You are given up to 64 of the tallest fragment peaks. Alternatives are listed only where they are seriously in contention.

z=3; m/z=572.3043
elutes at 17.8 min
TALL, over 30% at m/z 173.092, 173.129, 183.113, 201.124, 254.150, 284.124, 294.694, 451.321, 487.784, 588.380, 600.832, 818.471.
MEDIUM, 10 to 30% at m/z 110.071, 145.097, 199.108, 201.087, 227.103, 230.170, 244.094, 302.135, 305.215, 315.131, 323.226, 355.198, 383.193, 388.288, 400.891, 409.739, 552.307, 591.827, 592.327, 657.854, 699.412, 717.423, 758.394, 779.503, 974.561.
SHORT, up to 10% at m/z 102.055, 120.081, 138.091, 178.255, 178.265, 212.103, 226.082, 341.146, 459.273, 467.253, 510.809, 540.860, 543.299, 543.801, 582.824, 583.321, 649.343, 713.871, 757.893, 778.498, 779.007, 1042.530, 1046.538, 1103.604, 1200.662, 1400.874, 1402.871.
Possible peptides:
- VTAENPEGVTEHK[TMTpro] (firm)
Mods: a TMTpro tag on K13
Precursor mass error: +3.1 ppm
Explained intensity: 82%
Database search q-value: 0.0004
From protein: Titin (Ttn, A2ASS6)
Protein positions: 1918-1930
Residues whose order the peaks leave open: V1-T2, A3-E4
Peak identities: 102.055 is Imm-E | 110.071 is Imm-H | 145.097 is internal-TA-CO | 173.092 is internal-TA | 173.129 is a2 | 183.113 is b2-H2O | 199.108 is internal-PE-CO | 201.087 is internal-AE | 201.124 is b2 | 212.103 is internal-NP | 226.082 is internal-EN-H2O | 227.103 is internal-PE | 244.094 is internal-EN | 254.150 is b3-H2O | 284.124 is internal-PEG | 294.694 is y2²⁺ | 302.135 is internal-TAE | 305.215 is cleaved tag | 315.131 is internal-AEN | 341.146 is internal-ENP | 383.193 is b4-H2O | 409.739 is y4²⁺ | 451.321 is y1 | 459.273 is y5²⁺ | 487.784 is y6²⁺ | 543.299 is y7-H2O²⁺ | 543.801 is y7-H2O²⁺ 13C | 552.307 is y7²⁺ | 588.380 is y2 | 591.827 is y8-H2O²⁺ | 592.327 is y8-H2O²⁺ 13C | 600.832 is y8²⁺ | 649.343 is y9-NH3²⁺ | 657.854 is y9²⁺ | 699.412 is y3-H2O | 717.423 is y3 | 757.893 is y11²⁺ | 758.394 is y11²⁺ 13C | 818.471 is y4 | 974.561 is y6 | 1103.604 is y7 | 1200.662 is y8

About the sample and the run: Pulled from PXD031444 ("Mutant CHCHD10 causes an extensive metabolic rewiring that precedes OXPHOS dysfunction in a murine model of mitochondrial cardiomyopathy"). organism=Mus musculus. Sample conditions: material: heart. The digestion used trypsin. Instrument: Orbitrap Fusion Lumos (fragmentation by HCD).